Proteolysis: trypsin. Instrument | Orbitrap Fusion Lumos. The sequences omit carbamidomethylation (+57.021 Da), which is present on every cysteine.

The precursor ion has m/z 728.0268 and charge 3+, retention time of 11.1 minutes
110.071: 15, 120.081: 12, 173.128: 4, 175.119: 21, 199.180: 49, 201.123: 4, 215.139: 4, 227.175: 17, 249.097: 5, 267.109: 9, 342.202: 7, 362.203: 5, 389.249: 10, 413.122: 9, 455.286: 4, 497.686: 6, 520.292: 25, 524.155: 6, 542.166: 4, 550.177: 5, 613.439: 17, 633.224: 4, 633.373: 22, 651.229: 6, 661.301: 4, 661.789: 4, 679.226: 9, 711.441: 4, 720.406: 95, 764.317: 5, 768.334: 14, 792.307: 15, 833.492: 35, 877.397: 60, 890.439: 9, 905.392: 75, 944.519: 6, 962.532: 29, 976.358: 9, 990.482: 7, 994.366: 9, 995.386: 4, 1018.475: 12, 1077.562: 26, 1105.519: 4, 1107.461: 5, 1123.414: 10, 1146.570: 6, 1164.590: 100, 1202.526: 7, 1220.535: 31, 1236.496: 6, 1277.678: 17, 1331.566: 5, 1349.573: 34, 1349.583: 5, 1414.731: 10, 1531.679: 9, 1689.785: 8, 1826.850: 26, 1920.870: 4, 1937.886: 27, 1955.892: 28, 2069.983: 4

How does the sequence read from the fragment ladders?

The uncharged mass of the precursor at m/z 728.0268 (3+) is 2181.059 Da.

Here is the y series, read from the C-terminus and starting from water plus a proton (19.018):
y1 175.119: +156.101 = R
y3 389.249: +214.130 = possibly L/I + T
y4 520.292: +131.043 = M
y5 633.373: +113.081 = L/I
y6 720.406: +87.033 = S
y7 833.492: +113.086 = L/I
y8 962.532: +129.040 = E
y9 1077.562: +115.030 = D
y10 1164.590: +87.028 = S
y11 1277.678: +113.088 = L/I
y12 1414.731: +137.053 = H
y14 1689.785: +275.054 = possibly C(+57.02) + D
y15 1826.850: +137.065 = H
y16 1955.892: +129.042 = E
The whole peptide (MH+) lies 226.17 above the last y ion, matching maybe L/I + L/I

b ions in order from the N-terminus, measured from a proton (1.007):
b2 227.175: +226.168 = maybe L/I + L/I
b? 768.334: +541.159 = an unread stretch
b? 905.392: +137.058 = H
b? 1018.475: +113.083 = L/I
b? 1105.519: +87.044 = S
b? 1220.535: +115.016 = D
b? 1349.583: +129.048 = E

Result: {226.168}EH{275.054}HLSDELSLM{214.130}R, incomplete where a mass is shown. Leu and Ile weigh the same, so both are written L.

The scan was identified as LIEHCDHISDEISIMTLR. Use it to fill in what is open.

226.168: LI, 226.168 by calculation
275.054: C[Carbamidomethyl]D, 275.058 by calculation
214.130: TL, 214.132 by calculation
The peptide's calculated mass is 2181.056 Da.

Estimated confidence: very high
What each peak is: 110.07 immonium H, 173.13 internal IS-CO, 175.12 y1, 199.18 a2, 201.12 internal IS, 215.14 internal TL, 227.18 b2, 249.10 internal EH-H2O, 267.11 internal EH, 389.25 y3, 413.12 internal HCD, 520.29 y4, 542.17 internal EHCD, 633.37 y5, 720.41 y6, 768.33 b6, 833.49 y7, 877.40 a7, 905.39 b7, 944.52 y8-H2O, 962.53 y8, 990.48 a8, 1018.48 b8, 1077.56 y9, 1105.52 b9, 1146.57 y10-H2O, 1164.59 y10, 1202.53 b10-H2O, 1220.54 b10, 1277.68 y11, 1331.57 b11-H2O, 1349.58 b11, 1414.73 y12, 1531.68 b13-H2O, 1689.79 y14, 1826.85 y15, 1937.89 y16-H2O, 1955.89 y16